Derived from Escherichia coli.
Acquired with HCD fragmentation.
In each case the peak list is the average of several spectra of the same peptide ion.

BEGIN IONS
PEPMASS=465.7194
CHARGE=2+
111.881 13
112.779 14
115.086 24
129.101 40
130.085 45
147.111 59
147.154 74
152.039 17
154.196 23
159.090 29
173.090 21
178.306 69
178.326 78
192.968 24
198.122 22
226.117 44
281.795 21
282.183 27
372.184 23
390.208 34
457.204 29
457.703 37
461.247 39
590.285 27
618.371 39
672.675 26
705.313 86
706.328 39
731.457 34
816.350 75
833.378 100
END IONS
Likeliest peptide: PQDEAGWK
How sure: near certain
PTMs: none
Formula: C41H59N11O14
Monoisotopic mass: 929.4243 Da
Backbone bonds with an ion: 6 of 7
Source protein: Uncharacterized protein YidR (yidR, P31455)
Residues whose order the peaks leave open: G6-W7
What each peak is:
* 147.111 = y1 +K
* 390.208 = y3 +GW
* 461.247 = y4 +A
* 590.285 = y5 +E
* 705.313 = y6 +D
* 833.378 = y7 +Q
* 226.117 = b2 +PQ
* 129.101 = y1-18
* 130.085 = y1-17
* 816.350 = y7-17
* 198.122 = a2
* 457.204 = parent-17^2
* 159.090 = imm(W)
* 706.328 = y6 M+1